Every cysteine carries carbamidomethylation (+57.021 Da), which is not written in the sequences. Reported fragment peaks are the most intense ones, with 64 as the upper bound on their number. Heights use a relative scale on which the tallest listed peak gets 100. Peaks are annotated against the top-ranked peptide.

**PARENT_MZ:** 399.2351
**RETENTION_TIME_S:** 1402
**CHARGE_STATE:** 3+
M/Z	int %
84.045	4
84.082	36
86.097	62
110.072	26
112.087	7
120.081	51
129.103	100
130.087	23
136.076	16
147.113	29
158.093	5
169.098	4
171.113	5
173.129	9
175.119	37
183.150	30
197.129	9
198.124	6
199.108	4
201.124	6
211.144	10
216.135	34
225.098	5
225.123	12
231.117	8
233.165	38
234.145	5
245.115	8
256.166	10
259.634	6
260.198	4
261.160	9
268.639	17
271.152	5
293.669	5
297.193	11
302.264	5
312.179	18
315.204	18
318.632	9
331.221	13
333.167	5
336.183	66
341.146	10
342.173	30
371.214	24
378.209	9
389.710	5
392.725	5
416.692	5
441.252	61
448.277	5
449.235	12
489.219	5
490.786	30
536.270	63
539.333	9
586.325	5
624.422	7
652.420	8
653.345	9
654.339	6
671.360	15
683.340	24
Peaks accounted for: 336.183 is y6++ | 86.097 is Imm-L/I | 441.252 is y8++ | 175.119 is y1 | 84.082 is Imm-K-NH3 | 216.135 is b2 | 490.786 is y9++ | 315.204 is b3 | 671.360 is y6 | 331.221 is y2 | 297.193 is b3-H2O | 341.146 is PAGD internal | 653.345 is y6-H2O | 112.087 is Imm-R-NH3 | 198.124 is b2-H2O | 654.339 is y6-NH3 | 392.725 is y7++ | 158.093 is y1-NH3 | 199.108 is b2-NH3
Peptide candidates:
1. SKVPIPAGDRR	99%
Modified residues: none | Calculated mass: 1194.6833 Da | Error: +0.1 ppm | Backbone bonds with an ion: 6 of 10 | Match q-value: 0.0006 | Organism: Ectocarpus siliculosus | Order not fixed by the main ion series: S1-K2, P6-D9

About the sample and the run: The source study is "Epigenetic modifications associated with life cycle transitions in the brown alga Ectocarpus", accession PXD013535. Sample species: Ectocarpus siliculosus. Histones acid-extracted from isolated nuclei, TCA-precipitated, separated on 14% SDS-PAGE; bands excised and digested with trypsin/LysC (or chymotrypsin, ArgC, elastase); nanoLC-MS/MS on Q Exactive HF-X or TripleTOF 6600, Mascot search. Recorded for this sample: strain: Ec32; material: histones from isolated nuclei; extract: acid-extracted histones, SDS-PAGE gel band, protease digest. Protein cleavage by trypsin. Measured on Q Exactive HF-X (HCD).